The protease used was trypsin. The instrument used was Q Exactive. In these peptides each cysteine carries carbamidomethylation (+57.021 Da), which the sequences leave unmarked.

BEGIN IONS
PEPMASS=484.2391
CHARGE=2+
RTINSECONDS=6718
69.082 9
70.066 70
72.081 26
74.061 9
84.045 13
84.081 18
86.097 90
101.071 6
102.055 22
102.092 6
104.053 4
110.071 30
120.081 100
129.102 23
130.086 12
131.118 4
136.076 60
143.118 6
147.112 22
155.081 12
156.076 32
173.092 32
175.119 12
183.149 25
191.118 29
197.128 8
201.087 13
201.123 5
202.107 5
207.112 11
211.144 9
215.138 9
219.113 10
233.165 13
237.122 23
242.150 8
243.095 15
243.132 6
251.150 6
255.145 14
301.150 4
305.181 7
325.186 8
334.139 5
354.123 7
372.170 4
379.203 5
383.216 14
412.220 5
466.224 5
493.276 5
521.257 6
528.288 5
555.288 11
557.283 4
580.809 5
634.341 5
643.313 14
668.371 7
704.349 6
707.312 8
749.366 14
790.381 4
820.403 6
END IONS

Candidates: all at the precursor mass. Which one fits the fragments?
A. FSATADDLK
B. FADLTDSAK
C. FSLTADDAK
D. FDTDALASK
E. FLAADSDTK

B, i.e. FADLTDSAK. Series b and y, matched ions: 2 for A, 8 for B, 2 for C, 3 for D and 3 for E.

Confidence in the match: firm, 99%
Marked peaks:
  74.06 imm(T)
  84.08 imm(K-NH3)
  86.10 imm(L/I)
  120.08 imm(F)
  129.10 y1-H2O
  130.09 y1-NH3
  147.11 y1
  191.12 a2
  201.12 y2-NH3
  219.11 b2
  305.18 y3
  334.14 b3
  521.26 y5
  634.34 y6
  749.37 y7
  820.40 y8